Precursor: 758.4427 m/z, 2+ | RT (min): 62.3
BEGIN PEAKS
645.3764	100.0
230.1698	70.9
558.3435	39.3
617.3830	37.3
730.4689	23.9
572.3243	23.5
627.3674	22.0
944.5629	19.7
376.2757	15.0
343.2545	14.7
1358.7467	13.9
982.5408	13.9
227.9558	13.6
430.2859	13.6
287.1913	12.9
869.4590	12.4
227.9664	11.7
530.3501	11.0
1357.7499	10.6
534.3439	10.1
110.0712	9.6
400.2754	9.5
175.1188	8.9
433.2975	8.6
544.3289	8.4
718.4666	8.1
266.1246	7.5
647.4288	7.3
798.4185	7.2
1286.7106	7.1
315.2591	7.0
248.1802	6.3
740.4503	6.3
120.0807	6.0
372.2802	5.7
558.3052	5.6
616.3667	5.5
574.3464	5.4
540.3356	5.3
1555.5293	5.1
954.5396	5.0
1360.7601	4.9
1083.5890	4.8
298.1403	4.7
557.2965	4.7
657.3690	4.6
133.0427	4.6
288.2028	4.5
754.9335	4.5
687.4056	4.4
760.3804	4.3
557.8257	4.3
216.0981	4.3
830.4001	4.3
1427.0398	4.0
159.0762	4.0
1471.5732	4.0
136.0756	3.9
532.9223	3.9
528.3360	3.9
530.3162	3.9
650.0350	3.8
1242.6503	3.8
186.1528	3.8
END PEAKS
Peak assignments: 376.2757 -> y1 +K[TMT6plex]; 433.2975 -> y2 +G; 534.3439 -> y3 +T; 647.4288 -> y4 +L; 718.4666 -> y5 +A; 944.5629 -> y7 +PE; 287.1913 -> b1 +[TMT6plex]-G; 400.2754 -> b2 +L; 572.3243 -> b3 +D[Carbamidomethyl]; 798.4185 -> b5 +PE; 869.4590 -> b6 +A; 982.5408 -> b7 +L; 1083.5890 -> b8 +T; 372.2802 -> a2; 544.3289 -> a3; 954.5396 -> a7; 298.1403 -> internal PEA; 230.1698 -> whole tag
Match: [TMT6plex]-GLD[Carbamidomethyl]PEALTGK[TMT6plex], good, 90%
Molecular formula: C61[13C]8H116N14[15N]2O21; Monoisotopic mass: 1514.8710 Da; Error: -0.1 ppm; Intensity explained: 34%; Precursor neutral mass: 1514.871 Da

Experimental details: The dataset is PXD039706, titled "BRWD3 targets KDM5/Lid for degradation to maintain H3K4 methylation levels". Origin (species): Drosophila melanogaster. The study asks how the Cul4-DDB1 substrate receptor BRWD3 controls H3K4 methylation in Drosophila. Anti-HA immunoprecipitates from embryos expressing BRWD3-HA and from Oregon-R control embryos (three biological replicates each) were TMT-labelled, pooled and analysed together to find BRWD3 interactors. Sample conditions: material: embryos; time: 18-24 h after egg laying; extract: anti-HA immunoprecipitation; mixed conditions: BRWD3-HA IP and Oregon-R control IP, 3 replicates each. Proteins were proteolysed with trypsin. Instrument and fragmentation method: Orbitrap Fusion, HCD.